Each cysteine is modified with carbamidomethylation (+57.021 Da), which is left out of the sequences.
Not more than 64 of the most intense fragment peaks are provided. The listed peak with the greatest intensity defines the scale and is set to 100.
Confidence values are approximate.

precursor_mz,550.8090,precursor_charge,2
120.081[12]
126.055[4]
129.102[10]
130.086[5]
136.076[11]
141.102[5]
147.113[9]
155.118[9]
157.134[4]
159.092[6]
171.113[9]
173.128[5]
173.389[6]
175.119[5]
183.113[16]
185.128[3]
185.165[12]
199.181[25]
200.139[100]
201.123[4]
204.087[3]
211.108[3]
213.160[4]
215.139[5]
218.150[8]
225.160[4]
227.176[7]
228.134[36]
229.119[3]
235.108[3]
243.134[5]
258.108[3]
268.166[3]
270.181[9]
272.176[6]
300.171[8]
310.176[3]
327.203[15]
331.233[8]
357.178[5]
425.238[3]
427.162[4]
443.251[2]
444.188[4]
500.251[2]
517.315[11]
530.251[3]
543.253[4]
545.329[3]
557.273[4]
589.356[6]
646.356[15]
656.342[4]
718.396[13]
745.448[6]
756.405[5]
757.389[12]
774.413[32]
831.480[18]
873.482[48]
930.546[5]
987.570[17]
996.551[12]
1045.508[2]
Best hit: NLVQEWLAK
Match probability: 99%
Elemental formula: C51H81N13O14 | Theoretical neutral mass: 1099.6026 Da | Bonds covered: 7 of 8 | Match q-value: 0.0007 | Observed mass: 1099.603 Da | Order taken from the database: N1-L2
Annotation: 200.139 = a2 | 873.482 = y7 | 228.134 = b2 | 774.413 = y6 | 327.203 = b3 | 646.356 = y5 | 757.389 = y6-NH3 | 185.165 = internal-LV-CO | 517.315 = y4 | 129.102 = y1-H2O | 147.113 = y1 | 300.171 = internal-WL | 218.150 = y2 | 331.233 = y3 | 272.176 = internal-WL-CO | 159.092 = immonium W | 357.178 = internal-VQE | 130.086 = y1-NH3 | 756.405 = y6-H2O | 444.188 = internal-QEW | 213.160 = internal-LV | 157.134 = internal-LA-CO | 557.273 = internal-QEWL | 543.253 = internal-VQEW | 201.123 = y2-NH3 | 258.108 = internal-QE | 185.128 = internal-LA | 211.108 = b2-NH3 | 310.176 = b3-NH3 | 500.251 = internal-EWLA

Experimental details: Recorded for this sample: organism: human gut microbiota; material: fecal microbes (stool). Digestion: trypsin. The instrument was Orbitrap Fusion, and the fragmentation method was HCD.